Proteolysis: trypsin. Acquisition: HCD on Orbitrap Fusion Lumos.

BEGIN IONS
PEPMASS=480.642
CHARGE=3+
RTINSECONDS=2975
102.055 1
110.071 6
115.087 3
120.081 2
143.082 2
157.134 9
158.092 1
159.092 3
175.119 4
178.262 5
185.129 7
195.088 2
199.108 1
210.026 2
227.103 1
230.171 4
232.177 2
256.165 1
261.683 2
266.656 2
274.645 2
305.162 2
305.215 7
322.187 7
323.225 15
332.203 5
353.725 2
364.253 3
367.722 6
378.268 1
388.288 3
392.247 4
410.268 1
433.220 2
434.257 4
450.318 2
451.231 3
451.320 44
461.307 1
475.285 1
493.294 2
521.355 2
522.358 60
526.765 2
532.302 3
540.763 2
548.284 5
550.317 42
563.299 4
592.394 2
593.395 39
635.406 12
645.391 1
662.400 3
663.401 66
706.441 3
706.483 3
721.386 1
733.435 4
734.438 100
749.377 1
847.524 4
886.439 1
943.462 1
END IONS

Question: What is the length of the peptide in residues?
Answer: The peptide is 9 residues long.

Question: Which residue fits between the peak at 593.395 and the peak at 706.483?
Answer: The residue matching the gap of 113.088 is leucine or isoleucine (L/I), residue mass 113.084.

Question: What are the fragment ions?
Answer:
734.438: b5
663.401: b4
522.358: y2
451.320: y1
550.317: b3
593.395: y3
635.406: a4
157.134: internal LA-28
185.129: internal LA
305.215: tag ion
847.524: b6
392.247: b1
706.441: a5
115.087: internal AA-28
706.483: y4
364.253: a1
532.302: b3-18
493.294: b2
261.683: y2^2
143.082: internal AA
645.391: b4-18
475.285: b2-18
256.165: internal ALA

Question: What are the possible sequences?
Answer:
* [+304.2071]-STGLALAAK[+304.2071] (0.99)

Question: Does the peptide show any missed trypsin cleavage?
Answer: No missed cleavages.

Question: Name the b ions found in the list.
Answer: b1, b2, b3, b4, b5 and b6.

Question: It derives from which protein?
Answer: Myosin light chain kinase 3 (Mylk3, Q3UIZ8), residues 512 to 520.